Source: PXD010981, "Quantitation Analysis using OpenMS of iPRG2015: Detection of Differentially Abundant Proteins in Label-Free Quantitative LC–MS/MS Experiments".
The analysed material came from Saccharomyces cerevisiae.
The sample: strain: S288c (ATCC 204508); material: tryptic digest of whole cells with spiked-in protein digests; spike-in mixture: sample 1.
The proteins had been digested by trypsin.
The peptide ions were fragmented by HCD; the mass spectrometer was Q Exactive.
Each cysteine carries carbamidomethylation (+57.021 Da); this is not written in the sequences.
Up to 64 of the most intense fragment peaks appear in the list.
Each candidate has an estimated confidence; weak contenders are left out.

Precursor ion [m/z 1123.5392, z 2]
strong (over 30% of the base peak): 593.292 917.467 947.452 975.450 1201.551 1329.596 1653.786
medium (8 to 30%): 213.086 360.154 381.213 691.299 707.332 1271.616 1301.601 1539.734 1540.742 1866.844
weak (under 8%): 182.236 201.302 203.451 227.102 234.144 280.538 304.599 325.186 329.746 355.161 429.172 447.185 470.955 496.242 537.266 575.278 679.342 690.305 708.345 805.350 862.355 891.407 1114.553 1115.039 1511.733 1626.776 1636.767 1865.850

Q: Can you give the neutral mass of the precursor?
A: First m/z − 1.00728, then × 2: 2245.064 Da.

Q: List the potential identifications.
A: REFEEGGGLPEQPLNPDFSK
Chance of being right: 0.99
Runners-up: n/a

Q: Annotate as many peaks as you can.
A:
y5 593.292
b9 975.450
b15 1653.786
b12 1329.596
y8 917.467
a9 947.452
b11 1201.551
y3 381.213
b14 isotope 1540.742
y11 1271.616
a12 1301.601
b14 1539.734
y6 707.332
internal PD 213.086
b5 691.299
internal PDF 360.154
b17 isotope 1866.844
internal PEQ 355.161
y2 234.144
y5-H2O 575.278
internal PLN 325.186
b17 1865.850
a14 1511.733
internal PEQPLN 679.342
y6-NH3 690.305
b8 862.355
b15-NH3 1636.767
p-NH3++ 1115.039
b7 805.350
y4 496.242
internal PLNPD 537.266
internal PDFS 447.185
internal PE 227.102

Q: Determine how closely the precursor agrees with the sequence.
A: The mass error is -0.6 ppm, as the calculated m/z is 1123.5398.